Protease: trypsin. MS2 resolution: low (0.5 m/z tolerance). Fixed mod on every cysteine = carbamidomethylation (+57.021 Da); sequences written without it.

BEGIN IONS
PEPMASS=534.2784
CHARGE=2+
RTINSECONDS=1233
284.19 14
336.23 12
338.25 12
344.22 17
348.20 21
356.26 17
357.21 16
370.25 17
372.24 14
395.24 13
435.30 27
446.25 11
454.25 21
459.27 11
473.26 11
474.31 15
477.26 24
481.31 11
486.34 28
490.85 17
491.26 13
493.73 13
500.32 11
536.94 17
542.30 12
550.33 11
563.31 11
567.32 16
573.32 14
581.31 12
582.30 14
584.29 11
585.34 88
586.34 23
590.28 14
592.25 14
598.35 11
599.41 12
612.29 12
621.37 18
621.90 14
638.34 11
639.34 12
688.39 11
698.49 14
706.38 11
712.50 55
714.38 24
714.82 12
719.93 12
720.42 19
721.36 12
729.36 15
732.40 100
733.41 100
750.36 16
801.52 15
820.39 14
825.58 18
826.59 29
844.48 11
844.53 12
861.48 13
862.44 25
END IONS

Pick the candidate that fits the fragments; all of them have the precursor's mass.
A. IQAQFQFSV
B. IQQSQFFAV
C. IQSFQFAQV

B, i.e. IQQSQFFAV. Matched b and y ions: 1 for A, 6 for B and 2 for C.

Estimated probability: 90%
Ion assignments: 336.23 -> y3+, 370.25 -> b3+, 567.32 -> b5-H2O+, 585.34 -> b5+, 586.34 -> b5+ 13C, 698.49 -> y6+, 714.38 -> b6-H2O+, 732.40 -> b6+, 826.59 -> y7+, 861.48 -> b7-H2O+, 862.44 -> b7-NH3+